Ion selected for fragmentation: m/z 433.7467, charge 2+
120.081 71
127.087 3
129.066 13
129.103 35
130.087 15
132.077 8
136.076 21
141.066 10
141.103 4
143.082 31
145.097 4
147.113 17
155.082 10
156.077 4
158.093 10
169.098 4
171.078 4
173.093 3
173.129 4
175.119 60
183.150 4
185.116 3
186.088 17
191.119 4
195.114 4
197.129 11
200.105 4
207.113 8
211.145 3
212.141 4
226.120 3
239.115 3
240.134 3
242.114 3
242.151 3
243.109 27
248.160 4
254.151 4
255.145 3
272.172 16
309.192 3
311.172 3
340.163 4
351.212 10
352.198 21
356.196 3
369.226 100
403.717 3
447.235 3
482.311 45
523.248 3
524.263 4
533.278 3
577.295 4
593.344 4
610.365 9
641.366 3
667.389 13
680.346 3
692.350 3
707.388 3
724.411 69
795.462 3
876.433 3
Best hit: AAGGQLPPR - 0.99
Modifications: none; Formula: C37H63N13O11; Share of listed intensity explained: 61%; Bond coverage: 7 of 8; Protein: Leucine-rich repeat-containing protein 47 (LRRC47, Q8N1G4); Precursor neutral mass: 865.479 Da
Fragment matches:
int(AG) 129.066
b2+ 143.082
y1-NH3+ 158.093
y1+ 175.119
int(LP-CO) 183.150
int(GQ) 186.088
int(PP) 195.114
b3+ 200.105
int(LP) 211.145
b4-H2O+ 239.115
int(QL) 242.151
int(GGQ) 243.109
y2-NH3+ 255.145
y2+ 272.172
y3-H2O+ 351.212
y3-NH3+ 352.198
int(GGQL) 356.196
y3+ 369.226
y4+ 482.311
y5-NH3+ 593.344
y5+ 610.365
y6+ 667.389
y7-NH3+ 707.388
y7+ 724.411

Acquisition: Derived from Homo sapiens. Recorded for this sample: strain: HEK293T; material: cells; genotype: Flag-YAP with HA-TAK1 kinase-dead overexpression; extract: anti-Flag immunoprecipitate (YAP). Digested with trypsin. Acquired on LTQ Orbitrap Elite with HCD.